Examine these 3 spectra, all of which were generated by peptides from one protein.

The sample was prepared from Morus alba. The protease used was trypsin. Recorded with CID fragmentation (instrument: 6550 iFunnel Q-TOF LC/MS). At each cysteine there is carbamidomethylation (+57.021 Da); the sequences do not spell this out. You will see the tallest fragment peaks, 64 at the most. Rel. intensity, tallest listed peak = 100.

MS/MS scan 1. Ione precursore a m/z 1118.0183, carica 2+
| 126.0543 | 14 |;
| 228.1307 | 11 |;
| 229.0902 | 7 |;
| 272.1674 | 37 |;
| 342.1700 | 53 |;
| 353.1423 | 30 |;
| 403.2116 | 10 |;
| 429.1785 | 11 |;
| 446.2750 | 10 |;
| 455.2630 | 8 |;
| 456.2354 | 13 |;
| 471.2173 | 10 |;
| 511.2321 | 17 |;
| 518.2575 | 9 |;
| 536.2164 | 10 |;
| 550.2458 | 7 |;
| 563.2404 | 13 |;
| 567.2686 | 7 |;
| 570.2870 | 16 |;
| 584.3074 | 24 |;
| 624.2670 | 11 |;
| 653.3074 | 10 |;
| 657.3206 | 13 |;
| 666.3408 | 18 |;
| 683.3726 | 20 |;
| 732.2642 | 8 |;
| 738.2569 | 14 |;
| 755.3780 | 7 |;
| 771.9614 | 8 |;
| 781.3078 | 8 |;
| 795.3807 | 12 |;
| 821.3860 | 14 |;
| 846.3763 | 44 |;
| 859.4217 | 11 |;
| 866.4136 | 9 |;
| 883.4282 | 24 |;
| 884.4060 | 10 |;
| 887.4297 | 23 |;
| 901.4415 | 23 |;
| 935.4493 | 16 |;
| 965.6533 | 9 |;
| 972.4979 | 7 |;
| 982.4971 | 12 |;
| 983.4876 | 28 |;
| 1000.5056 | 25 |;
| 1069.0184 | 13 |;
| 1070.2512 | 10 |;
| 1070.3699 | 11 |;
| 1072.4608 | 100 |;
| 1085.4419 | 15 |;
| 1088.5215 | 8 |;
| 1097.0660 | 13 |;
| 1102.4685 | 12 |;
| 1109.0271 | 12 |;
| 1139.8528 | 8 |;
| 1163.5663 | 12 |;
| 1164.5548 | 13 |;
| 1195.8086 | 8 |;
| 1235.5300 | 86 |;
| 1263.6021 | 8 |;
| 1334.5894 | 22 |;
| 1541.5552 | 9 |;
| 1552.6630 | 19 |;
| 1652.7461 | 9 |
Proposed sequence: INNLEVSMVYPEPWCMPR, 99%
Assignments: y8+ = 1072.4608; y9+ = 1235.5300; y6+ = 846.3763; y2+ = 272.1674; b9-NH3+ = 983.4876; b9+ = 1000.5056; b5+ = 584.3074; b8-H2O+ = 883.4282; b8+ = 901.4415; y10+ = 1334.5894; b6+ = 683.3726; y12+ = 1552.6630; b6-NH3+ = 666.3408; y4+ = 563.2404; precursor-H2O++ = 1109.0271; b10+ = 1163.5663; b9-H2O+ = 982.4971; b2+ = 228.1307; y3+ = 403.2116; b8-NH3+ = 884.4060; int(NNLE) = 471.2173; b4+ = 455.2630; int(NN) = 229.0902; b5-NH3+ = 567.2686

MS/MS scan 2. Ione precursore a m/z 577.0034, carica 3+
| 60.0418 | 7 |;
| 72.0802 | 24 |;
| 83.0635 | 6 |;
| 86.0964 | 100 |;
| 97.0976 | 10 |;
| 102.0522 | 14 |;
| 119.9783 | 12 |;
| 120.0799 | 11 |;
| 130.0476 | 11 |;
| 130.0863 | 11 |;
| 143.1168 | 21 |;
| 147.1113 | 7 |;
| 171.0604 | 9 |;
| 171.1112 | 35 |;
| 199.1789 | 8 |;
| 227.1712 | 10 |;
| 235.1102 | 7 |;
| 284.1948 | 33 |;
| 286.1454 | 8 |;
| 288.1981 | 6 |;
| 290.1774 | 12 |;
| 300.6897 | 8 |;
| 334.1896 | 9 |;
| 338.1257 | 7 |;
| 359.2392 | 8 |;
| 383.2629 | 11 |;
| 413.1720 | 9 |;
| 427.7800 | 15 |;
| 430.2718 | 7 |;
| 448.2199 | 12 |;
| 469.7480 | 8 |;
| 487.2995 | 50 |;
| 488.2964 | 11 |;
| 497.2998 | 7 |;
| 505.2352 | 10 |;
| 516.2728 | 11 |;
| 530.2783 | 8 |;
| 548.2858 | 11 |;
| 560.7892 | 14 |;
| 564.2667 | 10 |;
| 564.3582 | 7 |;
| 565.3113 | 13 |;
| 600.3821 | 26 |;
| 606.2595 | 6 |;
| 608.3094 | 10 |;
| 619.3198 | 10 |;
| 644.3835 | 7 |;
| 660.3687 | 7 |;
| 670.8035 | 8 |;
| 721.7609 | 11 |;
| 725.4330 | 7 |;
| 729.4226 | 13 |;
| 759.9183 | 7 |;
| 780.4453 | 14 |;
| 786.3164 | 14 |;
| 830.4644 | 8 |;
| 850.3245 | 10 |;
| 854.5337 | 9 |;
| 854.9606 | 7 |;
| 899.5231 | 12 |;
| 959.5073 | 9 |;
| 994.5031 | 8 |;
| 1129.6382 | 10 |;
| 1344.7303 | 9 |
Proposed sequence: AVIVGGGYIGLELGAALR, 99%
Assignments: imm. L/I = 86.0964; y5+ = 487.2995; b2+ = 171.1112; b3+ = 284.1948; y6+ = 600.3821; imm. V = 72.0802; a2+ = 143.1168; y7+ = 729.4226; y9+ = 899.5231; b4+ = 383.2629; b12+ = 1129.6382; y3+ = 359.2392; b9+ = 830.4644; y6++ = 300.6897; b6+ = 497.2998; y4+ = 430.2718; y2+ = 288.1981

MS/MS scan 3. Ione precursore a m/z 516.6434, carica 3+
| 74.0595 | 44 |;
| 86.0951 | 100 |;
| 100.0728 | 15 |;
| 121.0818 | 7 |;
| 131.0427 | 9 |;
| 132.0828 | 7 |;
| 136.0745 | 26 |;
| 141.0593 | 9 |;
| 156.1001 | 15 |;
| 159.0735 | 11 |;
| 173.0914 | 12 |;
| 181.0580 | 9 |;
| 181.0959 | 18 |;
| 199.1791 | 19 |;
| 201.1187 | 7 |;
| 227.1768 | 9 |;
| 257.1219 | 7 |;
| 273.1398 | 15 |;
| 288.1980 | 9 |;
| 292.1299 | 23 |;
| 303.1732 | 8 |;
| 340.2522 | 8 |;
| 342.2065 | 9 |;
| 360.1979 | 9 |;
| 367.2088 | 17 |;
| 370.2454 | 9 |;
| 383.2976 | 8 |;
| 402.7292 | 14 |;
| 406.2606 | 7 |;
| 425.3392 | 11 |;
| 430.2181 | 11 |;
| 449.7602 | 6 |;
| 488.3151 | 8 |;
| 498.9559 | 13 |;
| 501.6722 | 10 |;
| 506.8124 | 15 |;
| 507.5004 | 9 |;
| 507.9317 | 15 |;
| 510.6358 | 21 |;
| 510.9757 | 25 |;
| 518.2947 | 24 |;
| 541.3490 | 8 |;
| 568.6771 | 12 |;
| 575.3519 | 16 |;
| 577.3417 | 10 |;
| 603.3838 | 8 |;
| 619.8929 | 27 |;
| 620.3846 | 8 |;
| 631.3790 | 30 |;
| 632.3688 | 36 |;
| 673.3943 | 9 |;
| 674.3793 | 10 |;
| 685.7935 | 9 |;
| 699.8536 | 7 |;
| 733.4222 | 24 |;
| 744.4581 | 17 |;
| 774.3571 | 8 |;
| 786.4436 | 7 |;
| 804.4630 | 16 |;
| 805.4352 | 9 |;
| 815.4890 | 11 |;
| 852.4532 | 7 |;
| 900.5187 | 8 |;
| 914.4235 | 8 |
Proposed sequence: YQILIIATGSTVIR, 99%
Assignments: imm. L/I = 86.0951; imm. T = 74.0595; y6+ = 632.3688; b5+ = 631.3790; y12-H2O++ = 619.8929; imm. Y = 136.0745; precursor-NH3+++ = 510.9757; b4+ = 518.2947; y7+ = 733.4222; b2+ = 292.1299; precursor-H2O+++ = 510.6358; y7++ = 367.2088; b6+ = 744.4581; y8+ = 804.4630; y5+ = 575.3519; y10-H2O++ = 506.8124; y8++ = 402.7292; int(AT) = 173.0914; int(TG) = 159.0735; b7+ = 815.4890; y2+ = 288.1980; y3-NH3+ = 370.2454; y4+ = 488.3151; y9-NH3+ = 900.5187; a5+ = 603.3838; y12-NH3++ = 620.3846; y8-H2O+ = 786.4436

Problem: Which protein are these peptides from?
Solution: monodehydroascorbate reductase (NADH) (L484_013778, W9QI51, Morus notabilis).

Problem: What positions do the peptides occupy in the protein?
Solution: YQILIIATGSTVIR (115-128), AVIVGGGYIGLELGAALR (166-183), INNLEVSMVYPEPWCMPR (184-201).

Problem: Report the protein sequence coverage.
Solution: Covered: 50 of 462 residues = 11%.